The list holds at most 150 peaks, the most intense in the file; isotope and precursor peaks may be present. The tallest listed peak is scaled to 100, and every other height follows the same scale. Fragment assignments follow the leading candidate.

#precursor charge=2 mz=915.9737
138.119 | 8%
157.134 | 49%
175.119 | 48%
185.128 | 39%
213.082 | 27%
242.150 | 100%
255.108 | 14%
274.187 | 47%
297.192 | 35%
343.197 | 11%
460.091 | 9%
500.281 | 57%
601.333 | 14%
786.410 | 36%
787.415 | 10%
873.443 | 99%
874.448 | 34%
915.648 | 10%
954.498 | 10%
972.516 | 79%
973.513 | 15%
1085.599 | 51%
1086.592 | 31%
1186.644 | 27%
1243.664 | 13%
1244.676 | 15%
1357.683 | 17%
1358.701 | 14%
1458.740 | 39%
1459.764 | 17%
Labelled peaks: a2 157.134, y1 175.119, b2 185.128, b3 242.150, y2 274.187, y4 500.281, y5 601.333, y7 786.410, y7 M+1 787.415, y8 873.443, y8 M+1 874.448, y9-H2O 954.498, y9 972.516, y9 M+1 973.513, y10 1085.599, y11 1186.644, y12 1243.664, y12 M+1 1244.676
Candidates, best first:
* ALGMTNGTIVSGQTPEVR (secure, 99%)
Modified residues: none
Formula: C76H131N23O27S
Theoretical neutral mass: 1829.9305 Da
Precursor mass error: +1.3 ppm
Backbone bonds with an ion: 12 of 17
Neutral mass: 1829.933 Da
Stretches of unproven order: A1-L2, M4-N6, G12-Q13, P15-E16

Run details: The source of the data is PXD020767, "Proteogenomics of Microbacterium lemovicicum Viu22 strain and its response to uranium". Species sampled: Microbacterium sp. LEw-1055. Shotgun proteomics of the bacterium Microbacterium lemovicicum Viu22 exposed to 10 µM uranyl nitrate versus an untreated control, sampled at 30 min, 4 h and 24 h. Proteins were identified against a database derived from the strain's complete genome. Protein cleavage by trypsin. The instrument in this experiment was Q Exactive HF.